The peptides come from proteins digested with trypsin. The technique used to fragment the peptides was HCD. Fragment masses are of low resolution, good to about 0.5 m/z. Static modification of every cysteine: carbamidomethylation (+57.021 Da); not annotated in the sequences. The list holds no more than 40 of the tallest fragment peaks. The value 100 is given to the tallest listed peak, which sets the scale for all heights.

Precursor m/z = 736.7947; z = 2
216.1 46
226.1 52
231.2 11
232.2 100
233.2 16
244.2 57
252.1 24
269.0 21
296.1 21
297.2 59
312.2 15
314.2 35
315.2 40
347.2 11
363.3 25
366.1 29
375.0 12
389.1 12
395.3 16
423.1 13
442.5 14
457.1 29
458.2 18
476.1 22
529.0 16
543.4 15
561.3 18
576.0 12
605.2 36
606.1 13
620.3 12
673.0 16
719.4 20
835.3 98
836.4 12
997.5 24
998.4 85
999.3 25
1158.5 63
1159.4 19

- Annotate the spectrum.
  {"232.2": "y2", "835.3": "y7", "998.4": "y8", "1158.5": "y9", "297.2": "b3-H2O", "244.2": "b2", "226.1": "b2-H2O", "216.1": "a2", "315.2": "b3", "605.2": "y5", "457.1": "b4-H2O", "999.3": "y8 iso1", "997.5": "b8", "476.1": "y4", "719.4": "b6-H2O or y6-NH3", "1159.4": "y9 iso1", "606.1": "y5 iso1", "836.4": "y7 iso1", "620.3": "b5-H2O", "347.2": "y3"}

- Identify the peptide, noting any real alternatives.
    ENACYVMEEDGR 0.99

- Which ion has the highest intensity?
  The identity of the m/z 232.2 peak is y2: the last 2 residues (GR), charge 1+.

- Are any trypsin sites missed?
  None.

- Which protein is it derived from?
  S-(2-succino)cysteine N-acetyltransferase (scmL, P54951), residues 50 to 61.

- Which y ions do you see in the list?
  y2, y3, y4, y5, y7, y8 and y9.